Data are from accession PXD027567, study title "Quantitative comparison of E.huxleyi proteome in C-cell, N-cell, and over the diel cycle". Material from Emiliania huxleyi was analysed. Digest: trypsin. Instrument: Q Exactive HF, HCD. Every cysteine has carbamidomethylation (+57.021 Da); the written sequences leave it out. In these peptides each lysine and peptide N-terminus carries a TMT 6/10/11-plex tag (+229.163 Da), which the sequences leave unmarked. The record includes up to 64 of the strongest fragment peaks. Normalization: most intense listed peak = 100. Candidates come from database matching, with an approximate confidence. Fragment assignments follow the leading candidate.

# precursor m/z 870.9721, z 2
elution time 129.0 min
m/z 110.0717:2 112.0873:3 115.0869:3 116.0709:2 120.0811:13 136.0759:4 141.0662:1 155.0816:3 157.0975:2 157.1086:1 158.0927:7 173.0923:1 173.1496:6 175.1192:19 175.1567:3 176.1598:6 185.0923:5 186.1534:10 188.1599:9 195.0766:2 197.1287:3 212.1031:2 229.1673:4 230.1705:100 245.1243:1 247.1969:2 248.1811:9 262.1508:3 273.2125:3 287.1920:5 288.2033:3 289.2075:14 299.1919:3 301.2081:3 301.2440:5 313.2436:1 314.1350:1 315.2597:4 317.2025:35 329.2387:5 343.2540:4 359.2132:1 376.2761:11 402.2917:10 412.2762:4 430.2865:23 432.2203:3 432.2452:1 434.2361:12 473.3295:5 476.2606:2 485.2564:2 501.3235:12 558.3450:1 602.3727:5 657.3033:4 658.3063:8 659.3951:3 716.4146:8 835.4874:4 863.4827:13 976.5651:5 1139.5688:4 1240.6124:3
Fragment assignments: y1 +R (175.12), y2 +S (262.15), y4 +AT (434.24), y11 (1139.57), y12 +T (1240.61), b1 +S (317.20), b2 +L (430.29), b3 +A (501.32), b4 +T (602.37), b5 +G (659.40), b6 +G (716.41), b7 +F (863.48), b8 +I (976.57), y1-H2O (157.11), y1-NH3 (158.09), y2-NH3 (245.12), b2-H2O (412.28), a1 (289.21), a2 (402.29), a3 (473.33), a7 (835.49), internal AT-H2O (155.08), internal AT (173.09), R-NH3 immonium (112.09), F immonium (120.08), intact tag (230.17)
Call: SLATGGFITTEATSR - near certain
Calculated monoisotopic mass: 1739.9257 Da | Intensity explained: 68% | Cleavages seen: 11 of 14 | Organism: Emiliania huxleyi | Observed mass: 1739.930 Da